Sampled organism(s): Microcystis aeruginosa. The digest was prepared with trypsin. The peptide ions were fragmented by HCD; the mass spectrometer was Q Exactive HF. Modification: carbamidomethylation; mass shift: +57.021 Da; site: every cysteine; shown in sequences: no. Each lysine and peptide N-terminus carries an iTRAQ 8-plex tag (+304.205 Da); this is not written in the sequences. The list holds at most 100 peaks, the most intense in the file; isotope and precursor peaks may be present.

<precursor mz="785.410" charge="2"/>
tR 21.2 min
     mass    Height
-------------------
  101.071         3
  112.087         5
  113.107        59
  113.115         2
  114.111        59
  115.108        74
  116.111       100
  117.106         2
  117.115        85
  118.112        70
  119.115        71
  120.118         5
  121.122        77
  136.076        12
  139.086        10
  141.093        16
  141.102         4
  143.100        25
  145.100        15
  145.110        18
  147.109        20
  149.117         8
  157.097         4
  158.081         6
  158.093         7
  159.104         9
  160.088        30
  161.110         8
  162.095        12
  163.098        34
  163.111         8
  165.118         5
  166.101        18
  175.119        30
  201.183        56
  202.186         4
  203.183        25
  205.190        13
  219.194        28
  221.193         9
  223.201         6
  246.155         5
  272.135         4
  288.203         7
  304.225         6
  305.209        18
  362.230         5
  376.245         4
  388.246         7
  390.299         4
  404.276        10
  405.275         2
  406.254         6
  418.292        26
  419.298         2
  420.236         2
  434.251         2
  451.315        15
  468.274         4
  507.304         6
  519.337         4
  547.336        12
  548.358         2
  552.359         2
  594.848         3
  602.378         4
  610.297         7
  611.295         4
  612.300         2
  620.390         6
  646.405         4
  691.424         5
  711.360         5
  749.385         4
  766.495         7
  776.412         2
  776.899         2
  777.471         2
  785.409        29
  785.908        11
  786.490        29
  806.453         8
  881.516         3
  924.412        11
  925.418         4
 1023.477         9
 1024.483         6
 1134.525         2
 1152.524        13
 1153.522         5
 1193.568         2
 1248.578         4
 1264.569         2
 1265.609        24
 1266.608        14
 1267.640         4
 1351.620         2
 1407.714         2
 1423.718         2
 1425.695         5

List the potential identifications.
LEVGQETGYNR [confident, 99%]

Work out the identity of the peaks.
reporter at 116.111 | reporter at 117.115 | reporter at 121.122 | reporter at 115.108 | reporter at 119.115 | reporter at 118.112 | reporter at 113.107 | reporter at 114.111 | y1 at 175.119 | precursor^2 at 785.409 | b1 at 418.292 | intact tag at 305.209 | y10 at 1152.524 | imm Y at 136.076 | b2 at 547.336 | precursor^2 M+1 at 785.908 | y8 at 924.412 | y9 at 1023.477 | y1-NH3 at 158.093 | y5 at 610.297 | y9 M+1 at 1024.483 | y10 M+1 at 1153.522 | imm R-NH3 at 112.087 | reporter at 120.118 | y2-NH3 at 272.135 | a1 at 390.299 | b3 at 646.405 | y8 M+1 at 925.418 | a2 at 519.337 | y5 M+1 at 611.295 | imm Q at 101.071 | precursor-NH3^2 at 776.899 | reporter at 113.115 | y10-H2O at 1134.525 | precursor-H2O^2 at 776.412 | b1 M+1 at 419.298 | reporter at 117.106 | y5 M+2 at 612.300

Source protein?
Polysaccharide export protein (MAE_37150, B0JNV7), residues 254 to 264.

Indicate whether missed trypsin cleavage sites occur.
No.

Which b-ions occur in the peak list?
b1, b2 and b3.